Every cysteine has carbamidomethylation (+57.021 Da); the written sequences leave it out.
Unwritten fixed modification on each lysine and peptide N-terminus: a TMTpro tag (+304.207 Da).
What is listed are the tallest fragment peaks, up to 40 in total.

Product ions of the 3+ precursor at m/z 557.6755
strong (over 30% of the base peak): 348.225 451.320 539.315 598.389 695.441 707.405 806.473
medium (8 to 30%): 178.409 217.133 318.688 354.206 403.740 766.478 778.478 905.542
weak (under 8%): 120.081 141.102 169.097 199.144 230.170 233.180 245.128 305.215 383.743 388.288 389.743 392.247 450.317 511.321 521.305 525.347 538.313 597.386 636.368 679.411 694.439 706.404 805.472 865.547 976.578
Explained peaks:
  451.320 y1 +K
  598.389 y2 +F
  695.441 y3 +P
  348.225 y3++
  766.478 y4 +A
  383.743 y4++
  865.547 y5 +V
  392.247 b1 +S
  539.315 b2 +F
  636.368 b3 +P
  707.405 b4 +A
  806.473 b5 +V
  905.542 b6 +V
  976.578 b7 +A
  521.305 b2-H2O
  511.321 a2
  679.411 a4
  778.478 a5
  141.102 internal-PA-CO
  169.097 internal-PA
  199.144 internal-VV
  217.133 internal-FP-CO
  245.128 internal-FP
  120.081 imm. F
  305.215 whole tag
Potential peptides:
1. SFPAVVAPFK - 0.99
Mods: only the fixed ones | Formula: C69[13C]14H129N13[15N]4O18 | Theoretical neutral mass: 1670.0053 Da | Error: -0.4 ppm | Matched intensity: 85% | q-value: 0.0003 | Source protein: Glycine--tRNA ligase (GARS1, P41250) | Location: 606-615 | Taxon: Homo sapiens | Observed mass: 1670.005 Da | Termini: one end was not made by the enzyme

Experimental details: Sample: Homo sapiens. Experimental condition: strain: HCT116; material: cell lysate; extract: soluble fraction after 48-58 °C heat gradient; multiplexed treatments: water control, O-acetyl-ADP-ribose, ADP-ribose, nicotinamide, NAD, AMP (1 mM each). Enzyme used for proteolysis: trypsin. The fragmentation method was HCD, and the measurements were made on Orbitrap Fusion Lumos.